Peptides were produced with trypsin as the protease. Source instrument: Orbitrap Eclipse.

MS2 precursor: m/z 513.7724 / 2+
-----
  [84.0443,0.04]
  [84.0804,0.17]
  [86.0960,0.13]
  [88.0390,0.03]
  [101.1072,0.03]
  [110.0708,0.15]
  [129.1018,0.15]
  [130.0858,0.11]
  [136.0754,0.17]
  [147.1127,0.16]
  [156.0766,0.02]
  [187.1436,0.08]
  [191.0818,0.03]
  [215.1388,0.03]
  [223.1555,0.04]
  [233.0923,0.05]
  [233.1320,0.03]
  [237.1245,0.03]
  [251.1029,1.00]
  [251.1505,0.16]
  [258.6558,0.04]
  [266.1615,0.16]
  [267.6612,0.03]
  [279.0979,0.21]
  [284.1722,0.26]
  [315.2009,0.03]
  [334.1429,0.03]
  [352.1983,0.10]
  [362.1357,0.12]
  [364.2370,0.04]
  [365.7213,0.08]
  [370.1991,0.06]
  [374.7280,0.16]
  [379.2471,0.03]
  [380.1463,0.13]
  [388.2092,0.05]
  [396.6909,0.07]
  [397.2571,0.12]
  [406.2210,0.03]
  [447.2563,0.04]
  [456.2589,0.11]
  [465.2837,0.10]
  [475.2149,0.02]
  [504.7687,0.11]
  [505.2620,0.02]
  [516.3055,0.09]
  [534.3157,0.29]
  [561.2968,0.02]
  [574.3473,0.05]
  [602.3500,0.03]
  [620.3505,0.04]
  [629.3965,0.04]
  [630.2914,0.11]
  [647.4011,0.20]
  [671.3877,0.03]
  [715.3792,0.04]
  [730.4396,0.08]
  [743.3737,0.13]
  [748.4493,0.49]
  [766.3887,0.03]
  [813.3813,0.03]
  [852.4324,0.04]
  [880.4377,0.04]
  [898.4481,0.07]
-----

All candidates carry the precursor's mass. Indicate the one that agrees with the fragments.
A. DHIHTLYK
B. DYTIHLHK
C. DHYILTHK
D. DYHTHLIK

B

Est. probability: 0.99
Peak identities: 84.0804 K-NH3 immonium; 86.0960 L/I immonium; 88.0390 a1; 101.1072 K immonium; 110.0708 H immonium; 129.1018 y1-H2O; 130.0858 y1-NH3; 136.0754 Y immonium; 147.1127 y1; 187.1436 int TI-CO; 215.1388 int TI; 223.1555 int IH-CO; 251.1029 a2; 251.1505 int IH; 266.1615 y2-H2O; 267.6612 y4++; 279.0979 b2; 284.1722 y2; 352.1983 int TIH; 362.1357 b3-H2O; 364.2370 int IHL; 365.7213 y6-H2O++; 374.7280 y6++; 379.2471 y3-H2O; 380.1463 b3; 388.2092 int HLH; 397.2571 y3; 447.2563 y7-H2O++; 456.2589 y7++; 465.2837 int TIHL; 475.2149 b4-H2O; 504.7687 parent-H2O++; 505.2620 parent-NH3++; 516.3055 y4-H2O; 534.3157 y4; 630.2914 b5; 647.4011 y5; 715.3792 a6; 730.4396 y6-H2O; 743.3737 b6; 748.4493 y6; 852.4324 a7; 880.4377 b7